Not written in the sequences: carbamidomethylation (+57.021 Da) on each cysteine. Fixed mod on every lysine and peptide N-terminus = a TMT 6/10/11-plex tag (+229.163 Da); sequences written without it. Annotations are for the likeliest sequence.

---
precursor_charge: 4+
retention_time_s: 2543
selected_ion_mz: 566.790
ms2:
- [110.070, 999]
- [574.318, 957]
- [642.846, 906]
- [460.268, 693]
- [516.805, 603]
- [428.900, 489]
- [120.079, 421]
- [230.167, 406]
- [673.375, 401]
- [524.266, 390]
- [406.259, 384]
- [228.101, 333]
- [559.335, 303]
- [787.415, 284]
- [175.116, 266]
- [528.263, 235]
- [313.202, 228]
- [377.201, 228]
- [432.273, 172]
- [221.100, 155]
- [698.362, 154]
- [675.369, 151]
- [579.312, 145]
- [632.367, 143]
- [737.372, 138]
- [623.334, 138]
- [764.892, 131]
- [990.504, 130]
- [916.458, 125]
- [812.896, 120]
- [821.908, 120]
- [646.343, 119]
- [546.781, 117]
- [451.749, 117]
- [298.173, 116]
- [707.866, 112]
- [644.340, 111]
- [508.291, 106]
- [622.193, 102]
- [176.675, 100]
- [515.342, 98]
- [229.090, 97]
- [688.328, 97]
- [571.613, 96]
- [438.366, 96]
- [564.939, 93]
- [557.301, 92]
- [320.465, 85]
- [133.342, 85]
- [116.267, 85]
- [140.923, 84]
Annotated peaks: y1 +R 175.116 | y5 2+ 460.268 | y6 2+ +L 516.805 | y7 2+ +D 574.318 | y8 2+ +H 642.846 | y8 3+ 428.900 | b1 +M[Oxidation] 377.201 | b2 +F 524.266 | b3 +V 623.334 | b4 +N 737.372 | y2-NH3 515.342 | y3-NH3 675.369 | y5-NH3 2+ 451.749 | y6-NH3 2+ 508.291 | y9-H2O 2+ 698.362 | y11-NH3 2+ 812.896 | b3-CH4SO 559.335 | b4-CH4SO 673.375 | b5-CH4SO 787.415 | b6-CH4SO 916.458 | int(NN) 229.090 | imm. H 110.070 | imm. F 120.079 | tag ion 230.167
Matches:
* M[Oxidation]FVNNEHDLQVCKR - 99%
Theoretical neutral mass: 2263.1607 Da; Matched intensity: 70%; Bonds covered: 9 of 13; Protein: AP2-associated protein kinase 1 (Aak1, Q3UHJ0); Position in protein: 76-89; Order taken from the database: N5-E6, Q10-K13

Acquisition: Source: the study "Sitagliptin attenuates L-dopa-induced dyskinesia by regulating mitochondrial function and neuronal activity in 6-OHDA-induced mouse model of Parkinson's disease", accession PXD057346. Sample organism: Mus musculus. The sample: run type: fraction series; material: striatum; mixed conditions: vehicle + L-dopa and sitagliptin + L-dopa; fraction: fraction 09. Digestion enzyme: trypsin. The spectra come from Orbitrap Exploris 240, and fragmentation was by HCD.